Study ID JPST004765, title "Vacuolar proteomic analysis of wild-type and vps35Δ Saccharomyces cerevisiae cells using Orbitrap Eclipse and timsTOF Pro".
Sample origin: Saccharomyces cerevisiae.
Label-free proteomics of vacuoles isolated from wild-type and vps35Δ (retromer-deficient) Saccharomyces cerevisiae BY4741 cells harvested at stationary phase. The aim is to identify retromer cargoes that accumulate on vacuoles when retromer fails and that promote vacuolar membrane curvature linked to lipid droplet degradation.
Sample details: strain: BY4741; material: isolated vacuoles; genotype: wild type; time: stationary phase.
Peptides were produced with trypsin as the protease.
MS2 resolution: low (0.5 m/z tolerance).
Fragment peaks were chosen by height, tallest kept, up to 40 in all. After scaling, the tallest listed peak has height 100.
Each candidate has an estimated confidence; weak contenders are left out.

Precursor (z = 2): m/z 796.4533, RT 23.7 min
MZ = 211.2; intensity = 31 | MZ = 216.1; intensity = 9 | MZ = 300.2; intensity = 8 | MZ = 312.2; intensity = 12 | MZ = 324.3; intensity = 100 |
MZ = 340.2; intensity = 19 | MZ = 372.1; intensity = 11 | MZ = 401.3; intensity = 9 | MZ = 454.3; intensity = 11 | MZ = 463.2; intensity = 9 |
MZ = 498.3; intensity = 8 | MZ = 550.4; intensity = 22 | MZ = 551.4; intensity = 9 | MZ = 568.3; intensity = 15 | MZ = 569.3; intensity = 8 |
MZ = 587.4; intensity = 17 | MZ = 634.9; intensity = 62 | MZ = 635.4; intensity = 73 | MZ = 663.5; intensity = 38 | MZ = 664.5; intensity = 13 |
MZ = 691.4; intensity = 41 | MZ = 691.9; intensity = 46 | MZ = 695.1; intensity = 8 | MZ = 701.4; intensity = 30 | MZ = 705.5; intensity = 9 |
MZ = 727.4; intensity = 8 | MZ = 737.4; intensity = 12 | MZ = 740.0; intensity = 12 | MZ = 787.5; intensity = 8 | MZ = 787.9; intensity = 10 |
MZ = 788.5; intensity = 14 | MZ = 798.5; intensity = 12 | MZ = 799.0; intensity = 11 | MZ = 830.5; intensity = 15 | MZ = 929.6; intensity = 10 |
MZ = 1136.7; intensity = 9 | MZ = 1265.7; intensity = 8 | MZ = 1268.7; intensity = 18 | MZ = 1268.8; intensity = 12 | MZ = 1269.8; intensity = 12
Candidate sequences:
1. PLLPELVENGELLR 99%
Formula: C72H122N18O22 | Error: -3.8 ppm | Bond coverage: 8 of 13 | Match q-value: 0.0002
Fragment assignments: 401.3 [y3 +LLR], 587.4 [y5 +GE], 701.4 [y6 +N], 830.5 [y7 +E], 929.6 [y8 +V], 1268.7 [y11 +PEL], 634.9 [y11^2], 691.4 [y12^2 +L], 211.2 [b2 +PL], 324.3 [b3 +L], 550.4 [b5 +PE], 663.5 [b6 +L], 787.5 [parent-H2O^2], 551.4 [b5 isotope], 664.5 [b6 isotope]